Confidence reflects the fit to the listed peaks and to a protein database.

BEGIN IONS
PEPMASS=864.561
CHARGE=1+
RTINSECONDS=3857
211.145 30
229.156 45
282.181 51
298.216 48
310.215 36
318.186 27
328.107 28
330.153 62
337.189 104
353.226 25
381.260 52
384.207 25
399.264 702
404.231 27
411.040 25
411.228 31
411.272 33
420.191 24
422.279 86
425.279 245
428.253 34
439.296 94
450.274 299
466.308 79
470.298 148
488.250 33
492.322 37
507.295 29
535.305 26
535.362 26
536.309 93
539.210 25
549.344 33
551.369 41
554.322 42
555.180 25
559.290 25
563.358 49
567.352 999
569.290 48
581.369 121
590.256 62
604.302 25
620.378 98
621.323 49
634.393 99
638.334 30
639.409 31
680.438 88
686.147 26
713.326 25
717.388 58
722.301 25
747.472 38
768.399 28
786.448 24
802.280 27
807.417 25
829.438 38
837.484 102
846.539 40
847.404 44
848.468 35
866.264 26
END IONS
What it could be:
1. ALLPAPALV: 0.98
Mods: none
Formula: C42H73N9O10
Share of listed intensity explained: 56%
Backbone bonds with an ion: 7 of 8
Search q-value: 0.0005
Protein match: ATP-binding cassette sub-family C member 10 (ABCC10, Q5T3U5)
Position in protein: 140-148
Taxon: Homo sapiens
Neutral mass: 863.554 Da
Order taken from the database: A1-L2
Matched peaks:
int(LP) 211.145
int(LPA) 282.181
b(3)+ 298.216
int(PAPA) 337.189
int(APAL) 353.226
y(4)+ 399.264
int(PAPAL) 450.274
b(5)+ 466.308
y(5)+ 470.298
a(6)+ 535.362
b(6)+ 563.358
y(6)+ 567.352
b(7)+ 634.393
y(7)+ 680.438
b(8)+ 747.472
prec-H2O+ 846.539

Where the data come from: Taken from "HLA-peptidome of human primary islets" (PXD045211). This one is from Homo sapiens. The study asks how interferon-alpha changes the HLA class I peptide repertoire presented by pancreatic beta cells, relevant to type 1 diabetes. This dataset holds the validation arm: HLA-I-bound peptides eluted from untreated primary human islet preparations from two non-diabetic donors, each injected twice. Digestion protocol: none (no protease). The mass spectrometer was timsTOF SCP.